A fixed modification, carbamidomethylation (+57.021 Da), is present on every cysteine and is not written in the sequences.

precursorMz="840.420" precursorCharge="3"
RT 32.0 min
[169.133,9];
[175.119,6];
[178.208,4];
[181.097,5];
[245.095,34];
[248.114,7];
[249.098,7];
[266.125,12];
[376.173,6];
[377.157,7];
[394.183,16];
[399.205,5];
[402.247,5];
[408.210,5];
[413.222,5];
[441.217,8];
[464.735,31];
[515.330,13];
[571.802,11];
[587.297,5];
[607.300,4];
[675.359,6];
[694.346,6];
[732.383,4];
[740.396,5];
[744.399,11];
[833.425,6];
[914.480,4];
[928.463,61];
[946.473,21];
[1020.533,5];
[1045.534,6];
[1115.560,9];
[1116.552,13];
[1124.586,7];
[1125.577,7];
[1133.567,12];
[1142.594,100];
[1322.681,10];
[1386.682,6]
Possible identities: {"QHQPLAGTVSNPM(+15.99)PVW(+15.99)NDIINR": "more likely than not, 70%", "QHQPLAGTVSNP(+15.99)MPVW(+15.99)NDIINR": "less likely, 15%"}
Measured neutral mass: 2518.238 Da
Interpreted peaks (top candidate):
y(1) 175.119
y(3) 402.247
y(4) 515.330
y(6) 744.399
y(7) 946.473
y(8) 1045.534
y(9) 1142.594
y(9)++ 571.802
y(11) 1386.682
b(2) 266.125
b(3) 394.183
b(6) 675.359
b(7) 732.383
b(8) 833.425
b(11) 1133.567
y(7)-H2O 928.463
y(7)-H2O++ 464.735
y(9)-H2O 1124.586
y(9)-NH3 1125.577
y(11)-CH4SO 1322.681
b(2)-H2O 248.114
b(2)-NH3 249.098
b(3)-H2O 376.173
b(3)-NH3 377.157
b(5)-NH3 587.297
b(8)-H2O++ 408.210
b(9)-H2O 914.480
b(11)-H2O 1115.560
b(11)-NH3 1116.552
b(12)-NH3++ 607.300
internal PM(+15.99) 245.095
internal PVW(+15.99) 399.205
internal PM(+15.99)PV 441.217

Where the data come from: The sample originates from Flavobacterium johnsoniae UW101. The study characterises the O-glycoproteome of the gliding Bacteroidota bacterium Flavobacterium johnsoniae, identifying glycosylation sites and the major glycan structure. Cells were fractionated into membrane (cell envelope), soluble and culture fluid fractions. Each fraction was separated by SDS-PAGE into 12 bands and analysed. Proteins were subjected to digestion with trypsin. Instrument | Orbitrap Fusion Lumos.